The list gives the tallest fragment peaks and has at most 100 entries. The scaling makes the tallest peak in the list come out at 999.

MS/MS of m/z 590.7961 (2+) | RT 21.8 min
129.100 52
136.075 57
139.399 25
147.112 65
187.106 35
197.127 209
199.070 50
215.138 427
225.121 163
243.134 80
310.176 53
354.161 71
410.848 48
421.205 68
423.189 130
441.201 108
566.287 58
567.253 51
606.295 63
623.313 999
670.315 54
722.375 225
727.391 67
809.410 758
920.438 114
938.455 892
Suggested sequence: EIESVGQQYK, probability 99%
PTMs: none
Calculated monoisotopic mass: 1179.5772 Da
Explained intensity: 87%
Cleavages seen: 7 of 9
Protein match: Aspartate--tRNA ligase, cytoplasmic (AspRS, Q9XYM1)
Position in protein: 354-363
Organism: Drosophila melanogaster
Order taken from the database: E1-I2
Assigned peaks:
- y1-H2O, 129.100
- imm. Y, 136.075
- y1, 147.112
- SV internal, 187.106
- a2, 215.138
- b2-H2O, 225.121
- b2, 243.134
- y2, 310.176
- b3-H2O, 354.161
- y3-NH3, 421.205
- b4-H2O, 441.201
- y4, 566.287
- y5-NH3, 606.295
- y5, 623.313
- y6, 722.375
- y7, 809.410
- y8-H2O, 920.438
- y8, 938.455

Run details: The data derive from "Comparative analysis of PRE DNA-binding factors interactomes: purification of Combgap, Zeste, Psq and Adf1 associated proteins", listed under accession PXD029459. Species of origin: Drosophila melanogaster. Experimental condition: strain: S2 cells; material: nuclear extract; extract: immunoprecipitation eluate. Proteolysis was carried out with trypsin. Analysis was carried out on Orbitrap Fusion Lumos.